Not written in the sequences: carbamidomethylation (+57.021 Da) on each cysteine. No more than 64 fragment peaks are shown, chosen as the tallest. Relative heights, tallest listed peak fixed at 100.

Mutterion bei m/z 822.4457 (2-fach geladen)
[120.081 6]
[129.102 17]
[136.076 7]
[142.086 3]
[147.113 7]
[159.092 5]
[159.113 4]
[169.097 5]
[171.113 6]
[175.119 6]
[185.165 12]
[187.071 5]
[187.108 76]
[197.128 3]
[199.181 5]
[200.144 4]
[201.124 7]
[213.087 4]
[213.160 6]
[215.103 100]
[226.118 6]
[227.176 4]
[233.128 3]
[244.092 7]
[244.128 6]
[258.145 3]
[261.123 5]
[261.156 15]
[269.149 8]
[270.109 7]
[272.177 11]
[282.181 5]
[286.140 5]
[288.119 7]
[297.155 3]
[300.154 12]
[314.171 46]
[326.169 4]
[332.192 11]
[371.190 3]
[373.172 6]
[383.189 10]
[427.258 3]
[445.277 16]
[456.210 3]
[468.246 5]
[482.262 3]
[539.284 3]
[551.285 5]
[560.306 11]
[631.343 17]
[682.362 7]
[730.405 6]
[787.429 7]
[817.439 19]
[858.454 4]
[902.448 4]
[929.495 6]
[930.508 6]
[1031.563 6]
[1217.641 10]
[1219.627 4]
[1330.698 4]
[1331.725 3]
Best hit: DVVIGETISVADLANK [0.99]
Elemental formula: C71H122N18O26; Calculated mass: 1642.8778 Da; Precursor mass error: -0.6 ppm; Explained intensity: 71%; Bonds covered: 12 of 15; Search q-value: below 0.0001; Protein: Translation initiation factor IF-2 (infB, B4F2B9); Precursor neutral mass: 1642.877 Da
Fragment matches: 129.102 y1-H2O, 147.113 y1, 171.113 int. IG, 185.165 int. VI-CO, 187.071 int. GE, 187.108 a2, 201.124 int. IS, 213.160 int. VI, 215.103 b2, 244.128 y2-NH3, 258.145 int. SVA, 261.156 y2, 270.109 int. GET-H2O, 286.140 int. VAD, 288.119 int. GET, 300.154 int. IGE, 314.171 b3, 332.192 y3, 371.190 int. ADLA, 373.172 int. SVAD, 427.258 b4, 445.277 y4, 560.306 y5, 631.343 y6, 730.405 y7, 817.439 y8, 1031.563 y10, 1217.641 y12

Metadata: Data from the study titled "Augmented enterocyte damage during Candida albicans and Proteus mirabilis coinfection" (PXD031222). Organisms in this study: Candida albicans and Proteus mirabilis HI4320. Conditions of this sample: strain: HI4320; medium: KBM cell culture medium; treatment: none (unconditioned medium); time: 5 h. Enzyme used for proteolysis: trypsin. Instrument: Q Exactive HF.